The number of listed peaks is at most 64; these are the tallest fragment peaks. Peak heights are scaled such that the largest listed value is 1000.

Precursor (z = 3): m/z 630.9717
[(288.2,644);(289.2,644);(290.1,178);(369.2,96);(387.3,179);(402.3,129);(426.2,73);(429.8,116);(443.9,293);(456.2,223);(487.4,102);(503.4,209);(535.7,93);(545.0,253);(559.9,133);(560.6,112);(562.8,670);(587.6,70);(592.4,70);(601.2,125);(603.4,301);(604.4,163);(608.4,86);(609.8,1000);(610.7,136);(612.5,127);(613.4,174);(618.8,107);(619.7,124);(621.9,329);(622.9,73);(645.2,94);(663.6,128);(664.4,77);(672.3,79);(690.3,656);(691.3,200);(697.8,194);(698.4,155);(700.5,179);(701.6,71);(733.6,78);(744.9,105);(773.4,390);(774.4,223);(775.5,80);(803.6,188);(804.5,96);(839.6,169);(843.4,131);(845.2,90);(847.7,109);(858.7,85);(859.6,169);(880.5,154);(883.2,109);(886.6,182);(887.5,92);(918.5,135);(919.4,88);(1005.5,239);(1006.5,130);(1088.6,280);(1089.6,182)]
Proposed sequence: GRPDSLFLSDISM[Oxidation]SGHR
Match probability: 0.99
PTMs: oxidation on M13
Chemical formula: C79H127N25O27S
Theoretical neutral mass: 1889.9054 Da
Mass error: -6.4 ppm
Explained intensity: 46%
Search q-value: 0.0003
Taxon: Chlamydomonas reinhardtii
Neutral mass: 1889.893 Da
Fragment assignments: 369.2 y3 | 387.3 b7^2 | 402.3 y7^2 | 426.2 b4 | 443.9 b8^2 | 456.2 y4 | 487.4 b9^2 | 503.4 y9^2 | 545.0 b10^2 | 559.9 y10^2 | 592.4 b11-H2O^2 | 603.4 y5 | 608.4 b6-H2O | 645.2 b12^2 | 672.3 y6-H2O | 690.3 y6 | 691.3 y6+i | 733.6 y13^2 | 773.4 b7 | 774.4 b7+i | 803.6 y7 | 804.5 y7+i | 839.6 y15^2 | 886.6 b8 | 887.5 b8+i | 918.5 y8 | 919.4 y8+i | 1005.5 y9 | 1006.5 y9+i | 1088.6 b10 | 1089.6 b10+i

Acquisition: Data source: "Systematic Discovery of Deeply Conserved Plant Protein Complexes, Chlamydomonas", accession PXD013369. Derived from Chlamydomonas reinhardtii. The protein sample was treated with trypsin for digestion. The fragment scans are low resolution (about ±0.5 m/z).